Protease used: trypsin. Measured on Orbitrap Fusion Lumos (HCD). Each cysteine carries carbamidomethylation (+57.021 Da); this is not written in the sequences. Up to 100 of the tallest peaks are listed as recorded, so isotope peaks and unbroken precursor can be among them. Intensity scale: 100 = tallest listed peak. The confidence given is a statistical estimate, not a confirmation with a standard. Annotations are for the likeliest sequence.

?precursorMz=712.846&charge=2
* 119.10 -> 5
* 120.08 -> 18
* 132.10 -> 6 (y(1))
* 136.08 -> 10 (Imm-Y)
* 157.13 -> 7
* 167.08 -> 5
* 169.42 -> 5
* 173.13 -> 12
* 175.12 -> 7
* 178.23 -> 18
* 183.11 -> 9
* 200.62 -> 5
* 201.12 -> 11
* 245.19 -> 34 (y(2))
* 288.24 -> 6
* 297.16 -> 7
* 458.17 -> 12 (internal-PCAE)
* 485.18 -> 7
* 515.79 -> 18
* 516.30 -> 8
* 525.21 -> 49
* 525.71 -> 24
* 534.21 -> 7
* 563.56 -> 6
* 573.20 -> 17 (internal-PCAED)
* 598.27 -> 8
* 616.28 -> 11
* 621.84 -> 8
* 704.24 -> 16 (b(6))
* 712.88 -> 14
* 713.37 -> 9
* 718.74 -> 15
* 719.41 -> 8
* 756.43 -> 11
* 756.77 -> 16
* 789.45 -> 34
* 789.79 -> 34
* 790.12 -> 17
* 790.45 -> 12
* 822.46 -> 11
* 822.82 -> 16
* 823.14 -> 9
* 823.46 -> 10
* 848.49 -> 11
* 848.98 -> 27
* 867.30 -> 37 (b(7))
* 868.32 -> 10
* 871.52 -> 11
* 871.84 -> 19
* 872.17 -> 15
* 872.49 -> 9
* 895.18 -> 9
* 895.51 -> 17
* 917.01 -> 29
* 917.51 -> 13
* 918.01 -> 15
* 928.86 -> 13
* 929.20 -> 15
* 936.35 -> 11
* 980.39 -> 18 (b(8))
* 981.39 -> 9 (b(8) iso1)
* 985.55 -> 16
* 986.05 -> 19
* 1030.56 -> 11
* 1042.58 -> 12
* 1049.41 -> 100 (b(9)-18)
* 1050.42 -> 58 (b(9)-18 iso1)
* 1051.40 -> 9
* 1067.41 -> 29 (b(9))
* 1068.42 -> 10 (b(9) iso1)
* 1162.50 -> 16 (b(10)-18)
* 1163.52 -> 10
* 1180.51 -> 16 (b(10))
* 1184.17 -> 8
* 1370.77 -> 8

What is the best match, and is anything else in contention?
MPCAEDYLSLIL (confidence 99%)

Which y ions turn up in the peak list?
y1 and y2.